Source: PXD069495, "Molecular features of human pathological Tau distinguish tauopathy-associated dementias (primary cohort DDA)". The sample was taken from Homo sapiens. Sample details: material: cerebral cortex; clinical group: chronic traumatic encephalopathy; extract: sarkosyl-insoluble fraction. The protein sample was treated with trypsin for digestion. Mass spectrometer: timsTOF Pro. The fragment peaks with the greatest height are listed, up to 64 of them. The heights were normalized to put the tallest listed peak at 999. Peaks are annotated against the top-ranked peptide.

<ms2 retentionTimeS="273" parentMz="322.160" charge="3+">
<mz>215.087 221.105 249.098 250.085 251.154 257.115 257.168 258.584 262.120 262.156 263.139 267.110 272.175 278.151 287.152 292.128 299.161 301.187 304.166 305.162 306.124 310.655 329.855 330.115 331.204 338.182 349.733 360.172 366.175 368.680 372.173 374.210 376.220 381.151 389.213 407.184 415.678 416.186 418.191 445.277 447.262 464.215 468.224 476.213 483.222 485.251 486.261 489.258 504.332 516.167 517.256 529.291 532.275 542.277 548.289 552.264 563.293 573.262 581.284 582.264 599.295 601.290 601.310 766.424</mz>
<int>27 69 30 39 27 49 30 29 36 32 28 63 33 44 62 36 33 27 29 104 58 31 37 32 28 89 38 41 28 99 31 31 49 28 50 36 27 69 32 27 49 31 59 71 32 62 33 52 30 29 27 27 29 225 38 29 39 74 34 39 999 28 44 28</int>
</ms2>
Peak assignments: y2 +YR 338.182, y3 +F 485.251, y4 +G 542.277, y5 +G 599.295, y6++ +H 368.680, b3 +VEH 366.175, y3-NH3 468.224, y5-NH3 582.264, y6-NH3++ 360.172, internal EH-H2O 249.098, internal GGF 262.120, internal EH 267.110, internal EHGG 381.151
Sequences that fit:
#1 VEHGGFYR (confident)
Modifications: none
Elemental formula: C44H61N13O12
Theoretical neutral mass: 963.4563 Da
Matched intensity: 47%
Bond coverage: 5 of 7
Species: Homo sapiens
Observed mass: 963.458 Da
Termini: one end was not made by the enzyme